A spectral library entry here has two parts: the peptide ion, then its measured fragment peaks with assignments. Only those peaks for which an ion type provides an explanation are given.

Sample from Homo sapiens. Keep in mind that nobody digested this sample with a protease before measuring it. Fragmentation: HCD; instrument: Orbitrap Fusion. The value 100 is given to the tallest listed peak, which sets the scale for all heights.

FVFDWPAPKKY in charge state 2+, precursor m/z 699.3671
[120.08,100] <Imm-F>,
[136.08,22] <Imm-Y>,
[159.09,34] <Imm-W>,
[219.15,86] <a2>,
[247.14,29] <b2>,
[310.18,31] <y2>,
[354.25,20] <internal-PKK>,
[509.24,15] <b4>,
[522.34,14] <internal-PAPKK>,
[535.33,47] <y4>,
[703.41,48] <y6>,
[889.50,32] <y7>,
[1004.52,13] <y8>,
[1151.59,39] <y9>
Assignment confidence: firm, 99%